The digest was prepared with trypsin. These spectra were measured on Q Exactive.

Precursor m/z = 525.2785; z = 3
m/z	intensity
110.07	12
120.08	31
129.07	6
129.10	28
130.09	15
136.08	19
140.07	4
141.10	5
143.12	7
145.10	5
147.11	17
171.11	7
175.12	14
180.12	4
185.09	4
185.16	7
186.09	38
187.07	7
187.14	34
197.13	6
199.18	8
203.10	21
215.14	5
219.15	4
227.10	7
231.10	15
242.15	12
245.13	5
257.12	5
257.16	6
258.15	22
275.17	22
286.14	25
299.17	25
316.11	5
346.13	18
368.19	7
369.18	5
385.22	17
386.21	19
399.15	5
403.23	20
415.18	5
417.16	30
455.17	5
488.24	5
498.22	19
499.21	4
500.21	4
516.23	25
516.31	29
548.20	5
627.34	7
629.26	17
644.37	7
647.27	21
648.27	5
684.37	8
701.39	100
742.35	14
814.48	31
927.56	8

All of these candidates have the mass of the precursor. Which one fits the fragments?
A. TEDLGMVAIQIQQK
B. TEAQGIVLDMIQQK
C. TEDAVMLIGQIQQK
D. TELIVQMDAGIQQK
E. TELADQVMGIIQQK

Answer: C

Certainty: near certain
Marked peaks:
* 129.10 = y1-H2O
* 130.09 = y1-NH3
* 143.12 = int. AV-CO
* 147.11 = y1
* 171.11 = int. AV
* 186.09 = int. GQ
* 187.07 = int. DA
* 203.10 = a2
* 231.10 = b2
* 242.15 = int. QI
* 245.13 = int. ML
* 257.12 = int. QQ
* 257.16 = y2-H2O
* 258.15 = y2-NH3
* 275.17 = y2
* 286.14 = int. DAV
* 299.17 = int. IGQ
* 316.11 = int. EDA
* 346.13 = b3
* 385.22 = y3-H2O
* 386.21 = y3-NH3
* 399.15 = b4-H2O
* 403.23 = y3
* 415.18 = int. EDAV
* 417.16 = b4
* 498.22 = b5-H2O
* 516.23 = b5
* 516.31 = y4
* 627.34 = y5-NH3
* 629.26 = b6-H2O
* 644.37 = y5
* 647.27 = b6
* 684.37 = y6-NH3
* 701.39 = y6
* 742.35 = b7-H2O
* 814.48 = y7
* 927.56 = y8